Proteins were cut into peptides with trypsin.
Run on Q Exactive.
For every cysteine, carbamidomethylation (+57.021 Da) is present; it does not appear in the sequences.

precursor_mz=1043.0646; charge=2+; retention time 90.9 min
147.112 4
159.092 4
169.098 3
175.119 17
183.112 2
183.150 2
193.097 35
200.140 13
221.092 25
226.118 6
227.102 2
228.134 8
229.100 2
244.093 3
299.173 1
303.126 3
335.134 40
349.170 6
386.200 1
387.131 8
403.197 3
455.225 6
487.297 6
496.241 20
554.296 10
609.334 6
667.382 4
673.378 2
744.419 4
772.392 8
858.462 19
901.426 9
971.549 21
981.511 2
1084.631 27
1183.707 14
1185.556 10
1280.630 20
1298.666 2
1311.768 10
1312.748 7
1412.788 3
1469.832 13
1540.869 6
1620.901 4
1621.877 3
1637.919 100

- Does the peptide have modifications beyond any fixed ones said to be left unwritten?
  No reportable modification.

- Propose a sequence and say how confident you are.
  GYNIPAGTQVIINAWAIQR, 99%

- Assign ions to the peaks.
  [(159.092, "imm W"), (169.098, "internal PA"), (175.119, "y1"), (193.097, "a2"), (200.140, "internal NI-CO"), (221.092, "b2"), (226.118, "internal PAG"), (228.134, "internal NI"), (299.173, "internal INA"), (335.134, "b3"), (455.225, "internal PAGTQ"), (487.297, "y4"), (554.296, "internal PAGTQV"), (673.378, "y5"), (744.419, "y6"), (858.462, "y7"), (971.549, "y8"), (1084.631, "y9"), (1183.707, "y10"), (1311.768, "y11"), (1412.788, "y12"), (1469.832, "y13"), (1540.869, "y14"), (1620.901, "y15-NH3"), (1637.919, "y15")]

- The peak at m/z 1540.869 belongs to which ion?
  That peak, m/z 1540.869, is y14: the last 14 residues (AGTQVIINAWAIQR), charge 1+.

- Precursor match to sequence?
  The calculated value is m/z 1043.0656, and the resulting error is -1.0 ppm.